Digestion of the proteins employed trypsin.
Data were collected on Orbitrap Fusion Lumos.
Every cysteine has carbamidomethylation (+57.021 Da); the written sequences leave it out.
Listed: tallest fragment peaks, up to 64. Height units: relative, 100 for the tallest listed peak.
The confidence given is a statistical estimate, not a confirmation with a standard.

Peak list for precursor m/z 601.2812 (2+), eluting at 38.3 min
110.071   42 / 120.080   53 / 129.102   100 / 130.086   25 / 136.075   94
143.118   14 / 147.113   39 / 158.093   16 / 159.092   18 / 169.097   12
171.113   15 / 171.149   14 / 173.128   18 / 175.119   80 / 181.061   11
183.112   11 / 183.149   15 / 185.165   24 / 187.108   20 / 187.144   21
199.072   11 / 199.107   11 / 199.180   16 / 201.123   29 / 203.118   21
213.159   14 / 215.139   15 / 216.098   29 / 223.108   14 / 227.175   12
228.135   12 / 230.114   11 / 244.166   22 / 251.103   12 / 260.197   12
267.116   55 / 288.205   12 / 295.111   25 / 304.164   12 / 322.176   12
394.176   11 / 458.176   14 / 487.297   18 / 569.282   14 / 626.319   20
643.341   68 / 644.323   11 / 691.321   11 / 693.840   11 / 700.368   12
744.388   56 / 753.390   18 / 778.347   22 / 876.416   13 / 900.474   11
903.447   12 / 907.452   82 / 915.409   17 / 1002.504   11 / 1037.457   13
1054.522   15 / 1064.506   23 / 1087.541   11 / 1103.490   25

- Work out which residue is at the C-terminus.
  Arginine, R.

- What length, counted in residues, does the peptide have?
  Peptide length = 9 residues.

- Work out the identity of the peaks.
  136.075 imm Y, 907.452 y(7), 175.119 y(1), 643.341 y(5), 744.388 y(6), 267.116 a(2), 295.111 b(2), 626.319 y(5)-NH3, 158.093 y(1)-NH3, 458.176 b(3), 322.176 y(5)^2+, 304.164 y(2)

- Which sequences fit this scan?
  {"MYYTPEIER": "95%"}

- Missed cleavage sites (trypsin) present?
  It has none.

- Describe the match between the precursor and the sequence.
  Against the calculated m/z of 601.2815, the error is -0.6 ppm.

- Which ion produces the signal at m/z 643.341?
  The ion y(5) accounts for m/z 643.341: the last 5 residues (PEIER), charge 1+.

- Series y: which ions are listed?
  y1, y2, y5, y6 and y7.